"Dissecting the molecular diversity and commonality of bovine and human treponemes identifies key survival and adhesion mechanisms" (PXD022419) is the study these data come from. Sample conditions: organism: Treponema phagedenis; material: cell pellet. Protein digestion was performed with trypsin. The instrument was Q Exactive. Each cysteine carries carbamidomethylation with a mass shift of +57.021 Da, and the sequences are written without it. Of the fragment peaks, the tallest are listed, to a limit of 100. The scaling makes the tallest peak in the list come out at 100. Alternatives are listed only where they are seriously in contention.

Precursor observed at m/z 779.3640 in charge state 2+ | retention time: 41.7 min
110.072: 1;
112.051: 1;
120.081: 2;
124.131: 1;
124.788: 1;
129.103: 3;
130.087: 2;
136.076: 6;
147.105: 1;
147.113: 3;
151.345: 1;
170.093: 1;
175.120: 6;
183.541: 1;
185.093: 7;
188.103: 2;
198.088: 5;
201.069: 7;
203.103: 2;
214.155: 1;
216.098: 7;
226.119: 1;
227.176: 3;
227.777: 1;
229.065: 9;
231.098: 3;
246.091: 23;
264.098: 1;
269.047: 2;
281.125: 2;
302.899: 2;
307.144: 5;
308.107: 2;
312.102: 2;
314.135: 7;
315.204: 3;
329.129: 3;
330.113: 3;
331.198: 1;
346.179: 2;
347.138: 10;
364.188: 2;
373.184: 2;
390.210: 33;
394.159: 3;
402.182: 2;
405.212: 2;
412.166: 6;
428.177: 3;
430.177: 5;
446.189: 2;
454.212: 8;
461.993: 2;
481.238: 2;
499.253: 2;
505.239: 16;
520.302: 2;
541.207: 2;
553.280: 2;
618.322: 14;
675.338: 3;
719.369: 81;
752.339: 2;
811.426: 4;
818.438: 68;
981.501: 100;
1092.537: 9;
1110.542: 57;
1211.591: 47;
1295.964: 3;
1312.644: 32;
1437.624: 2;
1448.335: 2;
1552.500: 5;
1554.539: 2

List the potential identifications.
MNTTEYVTIDNTR (prob. 0.99)

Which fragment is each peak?
y1 175.120, y3 390.210, y4 505.239, y5 618.322, y6 719.369, y7 818.438, y8 981.501, y9 1110.542, y10 1211.591, y11 1312.644, b2 246.091, b3 347.138, y3-NH3 373.184, y9-H2O 1092.537, b2-NH3 229.065, b3-H2O 329.129, b3-NH3 330.113, b4-H2O 430.177, internal TT-H2O 185.093, internal NT-CO 188.103, internal NT-H2O 198.088, internal TT 203.103, internal NT 216.098, internal TE 231.098, internal YVT-H2O 346.179, internal YVT 364.188, internal TEY 394.159, internal NTTE 446.189, imm(Y) 136.076

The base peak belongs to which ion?
m/z 981.501 represents y8, namely the last 8 residues (YVTIDNTR), charge 1+.

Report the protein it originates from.
Methyltransferase (FUT82_14650, A0AAE6IVX1, Treponema phagedenis), residues 1 to 13; number of other genes with the same peptide: 1.

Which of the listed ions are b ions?
b2 and b3.